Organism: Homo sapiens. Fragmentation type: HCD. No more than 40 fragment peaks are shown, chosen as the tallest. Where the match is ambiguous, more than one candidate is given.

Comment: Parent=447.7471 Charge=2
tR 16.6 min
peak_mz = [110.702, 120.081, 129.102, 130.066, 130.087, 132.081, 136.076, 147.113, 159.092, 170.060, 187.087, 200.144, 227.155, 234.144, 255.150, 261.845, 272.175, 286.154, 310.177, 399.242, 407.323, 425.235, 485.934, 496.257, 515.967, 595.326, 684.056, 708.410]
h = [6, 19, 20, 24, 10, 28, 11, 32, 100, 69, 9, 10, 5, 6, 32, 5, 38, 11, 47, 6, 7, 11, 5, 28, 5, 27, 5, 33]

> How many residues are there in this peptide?
Length: 6 residues.

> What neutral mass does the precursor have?
Computed: 893.480 Da. Method: (m/z − 1.00728) × 2.

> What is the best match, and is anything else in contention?
WLVWYK (99%)

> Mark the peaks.
y1-H2O = 129.102 | y1-NH3 = 130.087 | imm Y = 136.076 | y1 = 147.113 | imm W = 159.092 | a2 = 272.175 | int(VW) = 286.154 | y2 = 310.177 | b3 = 399.242 | y3 = 496.257 | y4 = 595.326 | y5 = 708.410